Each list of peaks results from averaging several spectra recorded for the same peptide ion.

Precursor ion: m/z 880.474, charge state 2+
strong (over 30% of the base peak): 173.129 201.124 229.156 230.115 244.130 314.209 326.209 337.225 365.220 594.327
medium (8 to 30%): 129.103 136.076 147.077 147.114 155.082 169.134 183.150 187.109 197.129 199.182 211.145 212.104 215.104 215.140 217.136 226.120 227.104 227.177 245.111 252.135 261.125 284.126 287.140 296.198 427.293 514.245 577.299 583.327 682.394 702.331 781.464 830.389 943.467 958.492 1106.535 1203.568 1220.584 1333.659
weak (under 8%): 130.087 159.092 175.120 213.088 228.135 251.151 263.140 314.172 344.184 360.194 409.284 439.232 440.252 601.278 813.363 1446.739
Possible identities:
1. TVLLLNYLQTSHLMN (0.99)
Modified residues: none
Identified fragments: [(136.08, "immonium Y"), (173.13, "a2+"), (201.12, "b2+"), (296.20, "b3-H2O+"), (314.21, "b3+"), (409.28, "b4-H2O+"), (427.29, "b4+"), (439.23, "int(TSHL)"), (514.25, "y4+"), (601.28, "y5+"), (702.33, "y6+"), (813.36, "y7-NH3+"), (830.39, "y7+"), (943.47, "y8+"), (1106.54, "y9+"), (1203.57, "y10-NH3+"), (1220.58, "y10+"), (1333.66, "y11+"), (1446.74, "y12+")]

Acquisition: Sample organism: Escherichia coli. Fragmentation technique: HCD.